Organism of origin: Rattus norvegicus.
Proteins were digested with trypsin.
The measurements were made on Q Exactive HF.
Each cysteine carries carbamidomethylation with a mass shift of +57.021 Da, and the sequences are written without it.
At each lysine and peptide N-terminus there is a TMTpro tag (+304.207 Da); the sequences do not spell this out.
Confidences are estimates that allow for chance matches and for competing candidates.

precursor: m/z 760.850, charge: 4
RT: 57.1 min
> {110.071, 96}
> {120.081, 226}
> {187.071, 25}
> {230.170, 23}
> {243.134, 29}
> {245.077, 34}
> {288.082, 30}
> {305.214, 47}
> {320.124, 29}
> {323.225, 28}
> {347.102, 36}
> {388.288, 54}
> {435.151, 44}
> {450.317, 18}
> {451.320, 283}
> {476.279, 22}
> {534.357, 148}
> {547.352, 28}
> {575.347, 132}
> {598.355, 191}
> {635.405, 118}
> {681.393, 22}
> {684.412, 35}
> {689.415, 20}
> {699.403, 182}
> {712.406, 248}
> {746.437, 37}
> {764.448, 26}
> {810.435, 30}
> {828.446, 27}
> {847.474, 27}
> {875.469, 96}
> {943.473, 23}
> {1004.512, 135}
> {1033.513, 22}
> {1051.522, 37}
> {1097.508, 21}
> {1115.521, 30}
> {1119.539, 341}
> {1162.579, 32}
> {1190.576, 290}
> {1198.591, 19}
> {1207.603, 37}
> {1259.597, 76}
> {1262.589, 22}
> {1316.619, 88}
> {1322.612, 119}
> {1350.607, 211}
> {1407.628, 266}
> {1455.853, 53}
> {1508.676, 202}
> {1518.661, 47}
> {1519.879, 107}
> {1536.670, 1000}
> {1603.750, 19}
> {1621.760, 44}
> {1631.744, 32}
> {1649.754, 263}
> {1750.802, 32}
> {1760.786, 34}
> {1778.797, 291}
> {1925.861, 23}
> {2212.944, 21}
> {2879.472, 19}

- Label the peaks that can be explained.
  451.320  y1
598.355  y2
699.403  y3
828.446  y4
943.473  y5
1115.521  y7
1262.589  y8
476.279  b3
575.347  b4
712.406  b5
875.469  b6
1004.512  b7
1119.539  b8
1190.576  b9
1350.607  b10
1407.628  b11
1536.670  b12
1649.754  b13
1778.797  b14
1925.861  b15
2212.944  b18
534.357  y2-64
635.405  y3-64
681.393  y3-18
764.448  y4-64
810.435  y4-18
1051.522  y7-64
1097.508  y7-18
1198.591  y8-64
1518.661  b12-18
1631.744  b13-18
1760.786  b14-18
547.352  a4
684.412  a5
847.474  a6
1162.579  a9
1322.612  a10
1508.676  a12
1621.760  a13
1750.802  a14
187.071  int DA
243.134  int EL
245.077  int ED
288.082  int GDD
320.124  int FGD
347.102  int DAC
435.151  int FGDD
110.071  H immonium
120.081  F immonium
305.214  whole tag

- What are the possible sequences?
  #1 GGGVHYEDACGELEFGDDETM(ox)K [99%]

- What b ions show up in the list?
  b3, b4, b5, b6, b7, b8, b9, b10, b11, b12, b13, b14, b15 and b18.